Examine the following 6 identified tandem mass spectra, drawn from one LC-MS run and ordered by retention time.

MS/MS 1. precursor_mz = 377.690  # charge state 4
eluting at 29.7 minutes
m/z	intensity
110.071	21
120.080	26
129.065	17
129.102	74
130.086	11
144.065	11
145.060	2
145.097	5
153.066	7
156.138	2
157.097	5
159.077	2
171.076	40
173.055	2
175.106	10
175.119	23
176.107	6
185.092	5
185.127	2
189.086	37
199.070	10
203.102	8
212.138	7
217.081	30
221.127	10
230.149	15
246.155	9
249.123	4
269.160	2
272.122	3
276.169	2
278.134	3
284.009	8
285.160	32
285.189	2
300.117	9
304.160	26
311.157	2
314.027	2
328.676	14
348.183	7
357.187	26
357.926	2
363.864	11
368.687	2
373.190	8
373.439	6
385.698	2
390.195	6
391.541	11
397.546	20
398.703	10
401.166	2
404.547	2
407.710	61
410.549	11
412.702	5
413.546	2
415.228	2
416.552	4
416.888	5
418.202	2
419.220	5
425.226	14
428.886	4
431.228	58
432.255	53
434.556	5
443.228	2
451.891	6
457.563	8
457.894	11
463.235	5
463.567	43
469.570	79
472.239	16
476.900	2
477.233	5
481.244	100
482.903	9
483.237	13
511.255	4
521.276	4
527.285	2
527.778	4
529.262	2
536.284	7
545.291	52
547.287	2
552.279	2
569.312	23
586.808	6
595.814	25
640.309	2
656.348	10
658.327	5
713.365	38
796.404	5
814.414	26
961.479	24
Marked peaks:
175.12 y(1)+
304.16 y(2)+
432.26 y(3)+
569.31 y(4)+
285.16 y(4)++
656.35 y(5)+
328.68 y(5)++
713.37 y(6)+
357.19 y(6)++
814.41 y(7)+
407.71 y(7)++
961.48 y(8)+
481.24 y(8)++
545.29 y(9)++
363.86 y(9)+++
595.81 y(10)++
397.55 y(10)+++
431.23 y(11)+++
469.57 y(12)+++
217.08 b(2)+
415.23 y(3)-NH3+
348.18 y(6)-H2O++
796.40 y(7)-H2O+
398.70 y(7)-H2O++
472.24 y(8)-H2O++
536.28 y(9)-H2O++
586.81 y(10)-H2O++
199.07 b(2)-H2O+
300.12 b(3)-H2O+
401.17 b(4)-H2O+
529.26 b(5)-H2O+
189.09 a(2)+
373.19 prec-H2O++++
373.44 prec-NH3++++
145.06 internal GS
159.08 internal TG
175.11 internal TT-CO
185.09 internal TT-H2O
203.10 internal TT
212.14 internal TK-H2O
221.13 internal FT-CO
230.15 internal TK
249.12 internal FT
276.17 internal KF
110.07 H immonium
120.08 F immonium
Likeliest peptide: TDTTKFTGSHKER - very strong, 99%
PTMs: none
Matched intensity: 70%
Species: Homo sapiens
Stretches of unproven order: none

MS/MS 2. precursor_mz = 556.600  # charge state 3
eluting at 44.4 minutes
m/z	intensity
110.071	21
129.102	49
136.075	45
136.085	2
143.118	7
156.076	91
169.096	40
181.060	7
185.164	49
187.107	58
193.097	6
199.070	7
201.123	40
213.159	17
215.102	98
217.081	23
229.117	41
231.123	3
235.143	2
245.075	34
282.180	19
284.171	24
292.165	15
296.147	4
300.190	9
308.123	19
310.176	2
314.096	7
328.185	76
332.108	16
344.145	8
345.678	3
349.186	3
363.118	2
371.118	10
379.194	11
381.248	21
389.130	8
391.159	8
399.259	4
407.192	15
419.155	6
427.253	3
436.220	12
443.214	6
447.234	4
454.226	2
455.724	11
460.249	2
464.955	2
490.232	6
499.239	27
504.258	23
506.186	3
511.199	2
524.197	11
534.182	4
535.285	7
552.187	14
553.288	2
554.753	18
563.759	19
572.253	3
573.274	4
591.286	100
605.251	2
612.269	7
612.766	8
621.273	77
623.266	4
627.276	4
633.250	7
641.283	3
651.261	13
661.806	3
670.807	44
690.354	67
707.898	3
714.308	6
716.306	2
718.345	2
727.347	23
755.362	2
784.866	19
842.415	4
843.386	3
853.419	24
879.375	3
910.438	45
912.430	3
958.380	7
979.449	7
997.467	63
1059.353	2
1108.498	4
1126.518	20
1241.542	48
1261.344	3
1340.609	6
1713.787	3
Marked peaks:
156.08 y(1)+
284.17 y(2)+
447.23 y(3)+
504.26 y(4)+
591.29 y(5)+
296.15 y(5)++
690.35 y(6)+
345.68 y(6)++
853.42 y(7)+
910.44 y(8)+
455.72 y(8)++
997.47 y(9)+
499.24 y(9)++
1126.52 y(10)+
563.76 y(10)++
1241.54 y(11)+
621.27 y(11)++
1340.61 y(12)+
670.81 y(12)++
727.35 y(13)++
784.87 y(14)++
215.10 b(2)+
328.19 b(3)+
427.25 b(4)+
573.27 y(5)-H2O+
490.23 y(9)-H2O++
1108.50 y(10)-H2O+
554.75 y(10)-H2O++
612.27 y(11)-H2O++
612.77 y(11)-NH3++
661.81 y(12)-H2O++
718.35 y(13)-H2O++
310.18 b(3)-H2O+
187.11 a(2)+
300.19 a(3)+
399.26 a(4)+
185.16 internal LV-CO
199.07 internal ES-H2O
201.12 internal DL-CO
213.16 internal LV
217.08 internal ES
229.12 internal DL
245.08 internal DE
292.17 internal YK
308.12 internal SGY
314.10 internal DES-H2O
332.11 internal DES
344.15 internal VDE
349.19 internal GYK
389.13 internal DESG
407.19 internal SGYV
436.22 internal SGYK
443.21 internal DLVD
110.07 H immonium
136.08 Y immonium
Likeliest peptide: VDLVDESGYVSGYKH - very strong, 99%
PTMs: none
Matched intensity: 81%
Species: Homo sapiens
Stretches of unproven order: none

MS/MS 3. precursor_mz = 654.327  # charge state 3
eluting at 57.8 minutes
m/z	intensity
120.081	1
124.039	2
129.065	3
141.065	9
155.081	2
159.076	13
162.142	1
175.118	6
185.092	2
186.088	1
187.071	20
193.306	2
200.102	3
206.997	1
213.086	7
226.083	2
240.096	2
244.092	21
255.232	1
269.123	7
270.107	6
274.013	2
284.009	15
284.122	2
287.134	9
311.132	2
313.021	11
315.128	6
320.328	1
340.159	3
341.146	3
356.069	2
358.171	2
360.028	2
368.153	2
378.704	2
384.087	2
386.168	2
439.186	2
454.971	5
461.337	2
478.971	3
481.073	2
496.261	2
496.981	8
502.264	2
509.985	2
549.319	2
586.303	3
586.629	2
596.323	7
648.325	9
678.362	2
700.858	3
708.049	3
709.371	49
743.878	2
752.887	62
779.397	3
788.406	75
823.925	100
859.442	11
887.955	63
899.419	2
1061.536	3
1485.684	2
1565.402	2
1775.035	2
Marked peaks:
175.12 y(1)+
549.32 y(4)+
678.36 y(5)+
596.32 y(10)++
709.37 y(12)++
752.89 y(13)++
788.41 y(14)++
823.93 y(15)++
859.44 y(16)++
887.96 y(17)++
187.07 b(2)+
244.09 b(3)+
315.13 b(4)+
386.17 b(5)+
1061.54 y(9)-NH3+
700.86 y(12)-NH3++
743.88 y(13)-H2O++
779.40 y(14)-H2O++
226.08 b(3)-H2O+
368.15 b(5)-H2O+
439.19 b(6)-H2O+
159.08 a(2)+
287.13 a(4)+
358.17 a(5)+
648.33 prec-H2O+++
129.07 internal GA
185.09 internal SP
200.10 internal GAA
120.08 F immonium
Likeliest peptide: GEGAAASPELSALEEAFRR - very strong, 99%
PTMs: none
Matched intensity: 79%
Species: Homo sapiens
Stretches of unproven order: G1-E2, P8-E9, L10-E14, A16-R18

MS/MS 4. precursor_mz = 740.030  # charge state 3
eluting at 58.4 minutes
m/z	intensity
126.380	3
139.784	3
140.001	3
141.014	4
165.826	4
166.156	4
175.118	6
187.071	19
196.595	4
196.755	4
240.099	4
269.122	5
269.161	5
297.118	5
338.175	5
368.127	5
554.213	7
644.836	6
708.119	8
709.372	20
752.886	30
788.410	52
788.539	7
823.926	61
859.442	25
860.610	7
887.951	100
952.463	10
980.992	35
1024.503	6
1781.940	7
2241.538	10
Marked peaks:
175.12 y(1)+
709.37 y(12)++
752.89 y(13)++
788.41 y(14)++
823.93 y(15)++
859.44 y(16)++
887.95 y(17)++
952.46 y(18)++
980.99 y(19)++
187.07 b(2)+
240.10 b(3)-H2O+
297.12 b(4)-H2O+
554.21 b(7)-H2O+
Likeliest peptide: EGAGEGAAASPELSALEEAFRR - strong, 90%
PTMs: none
Matched intensity: 79%
Species: Homo sapiens
Stretches of unproven order: E1-G2, P11-R21

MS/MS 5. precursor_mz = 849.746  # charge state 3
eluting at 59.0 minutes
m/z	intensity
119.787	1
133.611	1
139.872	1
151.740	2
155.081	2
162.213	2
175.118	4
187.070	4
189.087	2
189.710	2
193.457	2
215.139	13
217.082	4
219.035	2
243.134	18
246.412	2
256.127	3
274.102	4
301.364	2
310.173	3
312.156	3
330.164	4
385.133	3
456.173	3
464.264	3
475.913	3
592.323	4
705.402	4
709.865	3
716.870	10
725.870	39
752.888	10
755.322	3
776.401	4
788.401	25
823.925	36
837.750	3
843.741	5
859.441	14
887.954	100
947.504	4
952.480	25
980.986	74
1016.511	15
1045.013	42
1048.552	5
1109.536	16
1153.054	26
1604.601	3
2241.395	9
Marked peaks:
175.12 y(1)+
752.89 y(13)++
788.40 y(14)++
823.93 y(15)++
859.44 y(16)++
887.95 y(17)++
952.48 y(18)++
980.99 y(19)++
1016.51 y(20)++
1045.01 y(21)++
1109.54 y(22)++
1153.05 y(23)++
243.13 b(2)+
330.16 b(3)+
312.16 b(3)-H2O+
755.32 b(8)-H2O+
215.14 a(2)+
843.74 prec-H2O+++
187.07 internal EG
189.09 internal ES-CO
217.08 internal ES
256.13 internal ASP
274.10 internal SEG
Likeliest peptide: LESEGAGEGAAASPELSALEEAFRR - very strong, 99%
PTMs: none
Matched intensity: 78%
Species: Homo sapiens
Stretches of unproven order: L1-E2, S13-R24

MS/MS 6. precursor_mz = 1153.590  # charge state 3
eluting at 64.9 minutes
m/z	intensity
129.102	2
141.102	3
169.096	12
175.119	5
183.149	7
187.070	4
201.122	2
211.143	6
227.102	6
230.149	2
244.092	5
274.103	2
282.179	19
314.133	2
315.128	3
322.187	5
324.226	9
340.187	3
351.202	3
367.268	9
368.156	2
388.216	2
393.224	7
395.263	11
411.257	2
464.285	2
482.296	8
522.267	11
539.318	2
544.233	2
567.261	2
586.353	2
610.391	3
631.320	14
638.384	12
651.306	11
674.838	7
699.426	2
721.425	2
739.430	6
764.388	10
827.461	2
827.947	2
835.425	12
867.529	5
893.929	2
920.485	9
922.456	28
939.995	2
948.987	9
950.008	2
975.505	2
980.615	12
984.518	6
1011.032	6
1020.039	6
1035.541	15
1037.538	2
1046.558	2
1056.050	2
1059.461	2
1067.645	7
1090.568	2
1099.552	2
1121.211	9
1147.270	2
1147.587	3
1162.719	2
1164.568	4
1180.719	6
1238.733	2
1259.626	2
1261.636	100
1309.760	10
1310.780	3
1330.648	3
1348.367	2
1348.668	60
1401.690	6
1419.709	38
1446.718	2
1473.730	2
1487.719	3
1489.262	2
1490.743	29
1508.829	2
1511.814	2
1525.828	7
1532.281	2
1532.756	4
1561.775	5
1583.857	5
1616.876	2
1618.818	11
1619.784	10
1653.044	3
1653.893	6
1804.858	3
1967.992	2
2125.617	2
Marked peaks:
175.12 y(1)+
322.19 y(2)+
393.22 y(3)+
522.27 y(4)+
651.31 y(5)+
764.39 y(6)+
835.43 y(7)+
922.46 y(8)+
1035.54 y(9)+
1164.57 y(10)+
1261.64 y(11)+
631.32 y(11)++
1348.67 y(12)+
674.84 y(12)++
1419.71 y(13)+
1490.74 y(14)+
1561.78 y(15)+
1618.82 y(16)+
1804.86 y(18)+
1473.73 y(29)++
1583.86 b(14)+
827.95 b(15)++
1056.05 b(21)++
1099.55 b(22)++
1330.65 y(12)-H2O+
1401.69 y(13)-H2O+
893.93 y(18)-H2O++
482.30 b(8)-H2O++
1508.83 b(13)-H2O+
1090.57 b(22)-H2O++
1147.59 prec-H2O+++
187.07 internal EG
201.12 internal LS
227.10 internal PE
244.09 internal GEG
274.10 internal SEG
314.13 internal SPE
315.13 internal EGAG
340.19 internal PEL
Likeliest peptide: [Acetyl]-KDRAAKRLSLESEGAGEGAAASPELSALEEAFR - very strong, 98%
PTMs: acetylation on the N-terminus
Matched intensity: 61%
Species: Homo sapiens
Stretches of unproven order: K1-A4, A5-G14, G16-E17

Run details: Organism of origin: Homo sapiens. Fragmentation mode: HCD.